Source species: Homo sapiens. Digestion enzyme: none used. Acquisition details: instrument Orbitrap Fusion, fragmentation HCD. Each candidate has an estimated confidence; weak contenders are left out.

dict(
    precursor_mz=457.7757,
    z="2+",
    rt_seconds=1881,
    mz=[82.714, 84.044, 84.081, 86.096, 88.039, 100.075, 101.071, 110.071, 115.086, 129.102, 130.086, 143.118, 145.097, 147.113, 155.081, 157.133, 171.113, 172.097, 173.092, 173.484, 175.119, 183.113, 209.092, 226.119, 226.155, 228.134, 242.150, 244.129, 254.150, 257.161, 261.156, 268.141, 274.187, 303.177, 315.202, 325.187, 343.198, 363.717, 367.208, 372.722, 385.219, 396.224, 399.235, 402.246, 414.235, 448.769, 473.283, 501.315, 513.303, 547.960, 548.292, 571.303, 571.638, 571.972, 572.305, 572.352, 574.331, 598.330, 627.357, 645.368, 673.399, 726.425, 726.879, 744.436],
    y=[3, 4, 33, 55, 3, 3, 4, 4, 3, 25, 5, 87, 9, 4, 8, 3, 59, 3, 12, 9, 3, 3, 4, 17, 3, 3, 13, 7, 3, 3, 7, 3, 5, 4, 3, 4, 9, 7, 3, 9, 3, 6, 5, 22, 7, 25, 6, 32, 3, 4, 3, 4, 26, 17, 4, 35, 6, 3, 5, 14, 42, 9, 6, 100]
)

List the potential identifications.
AVATAVQRV, firm

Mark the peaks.
84.044 immonium Q-17; 100.075 y1-18; 101.071 immonium Q; 143.118 a2; 145.097 int AT-28; 155.081 int AT-18; 171.113 b2; 173.092 int AT; 226.119 int ATA-18; 228.134 int VQ; 242.150 b3; 244.129 int ATA; 257.161 y2-17; 274.187 y2; 315.202 a4; 325.187 b4-18; 343.198 b4; 363.717 y7-18^2; 372.722 y7^2; 385.219 y3-17; 396.224 b5-18; 399.235 b8^2; 402.246 y3; 414.235 b5; 448.769 p-18^2; 501.315 y4; 513.303 b6; 572.352 y5; 673.399 y6; 726.425 y7-18; 744.436 y7

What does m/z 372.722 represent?
You are looking at y7^2 at m/z 372.722, which corresponds to the last 7 residues (ATAVQRV), charge 2+.

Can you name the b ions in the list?
b2, b3, b4, b5, b6 and b8.

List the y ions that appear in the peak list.
y2, y3, y4, y5, y6 and y7.